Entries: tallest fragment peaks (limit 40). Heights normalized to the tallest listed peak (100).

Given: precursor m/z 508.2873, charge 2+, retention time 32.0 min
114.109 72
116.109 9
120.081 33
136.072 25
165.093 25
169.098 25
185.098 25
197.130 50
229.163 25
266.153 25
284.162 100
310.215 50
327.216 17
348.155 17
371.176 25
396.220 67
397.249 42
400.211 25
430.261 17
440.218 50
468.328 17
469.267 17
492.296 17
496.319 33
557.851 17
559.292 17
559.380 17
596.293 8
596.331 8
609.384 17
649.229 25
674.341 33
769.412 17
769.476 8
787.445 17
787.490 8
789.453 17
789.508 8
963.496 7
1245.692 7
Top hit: SPVIVFGSIP
Assignment confidence: probable, 90%
Elemental formula: C49H78N10O13; Theoretical neutral mass: 1014.5750 Da; Error: -14.7 ppm; Cleavages seen: 5 of 9; Observed mass: 1014.560 Da; Residues whose order the peaks leave open: S1-P2, F6-S8, I9-P10
Peak annotations:
229.163,y2
185.098,b2
284.162,b3
397.249,b4
496.319,b5
787.445,b8
266.153,b3-H2O
468.328,a5
310.215,int. PVI
120.081,F immonium

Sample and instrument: The biological material was derived from Corchorus olitorius. Sample conditions: run type: fraction series; material: seedling extracellular matrix; extract: CaCl2-extracted cell wall proteins; itraq mix: uninfected control (114), Macrophomina phaseolina infected 24 h (115), 48 h (116), 96 h (117); fraction: SCX fraction 8. Proteins were digested with trypsin. Acquired on TripleTOF 6600.